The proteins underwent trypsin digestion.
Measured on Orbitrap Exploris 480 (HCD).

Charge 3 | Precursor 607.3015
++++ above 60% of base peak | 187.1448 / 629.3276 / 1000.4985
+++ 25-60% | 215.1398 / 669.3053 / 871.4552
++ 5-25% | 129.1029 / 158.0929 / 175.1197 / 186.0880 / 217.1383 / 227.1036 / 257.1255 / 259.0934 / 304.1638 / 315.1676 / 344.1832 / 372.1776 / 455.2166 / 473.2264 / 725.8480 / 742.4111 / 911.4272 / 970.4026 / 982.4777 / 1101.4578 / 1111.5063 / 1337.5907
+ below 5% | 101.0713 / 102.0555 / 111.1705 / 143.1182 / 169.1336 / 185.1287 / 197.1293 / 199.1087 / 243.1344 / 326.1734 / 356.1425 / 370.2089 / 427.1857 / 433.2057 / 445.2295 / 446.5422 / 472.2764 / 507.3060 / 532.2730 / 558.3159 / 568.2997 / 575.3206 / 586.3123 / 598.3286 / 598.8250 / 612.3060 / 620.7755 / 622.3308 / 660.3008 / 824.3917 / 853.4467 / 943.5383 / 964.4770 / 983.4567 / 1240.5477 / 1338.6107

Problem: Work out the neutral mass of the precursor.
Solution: 1818.883 Da, obtained as 3 × (m/z − 1.00728).

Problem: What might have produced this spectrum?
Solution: {"NAALLPEEASSDDFKGR": "secure, 99%"}

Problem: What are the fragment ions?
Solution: 669.3053 [y12^2] | 186.0880 [b2] | 257.1255 [b3] | 158.0929 [a2] | 1111.5063 [y10] | 725.8480 [y13^2] | 175.1197 [y1] | 911.4272 [y8] | 1337.5907 [y12] | 370.2089 [b4] | 824.3917 [y7] | 1240.5477 [y11] | 620.7755 [y11^2] | 660.3008 [y12-H2O^2] | 427.1857 [int(PEEA)] | 507.3060 [y4] | 622.3308 [y5] | 102.0555 [imm E]
Likely co-fragmented peptide: TLEELPVEER (2+), giving 215.1398 [b2] | 304.1638 [y2] | 344.1832 [b3] | 433.2057 [y3] | 473.2264 [b4] | 532.2730 [y4] | 586.3123 [b5] | 629.3276 [y5] | 742.4111 [y6] | 871.4552 [y7] | 1000.4985 [y8]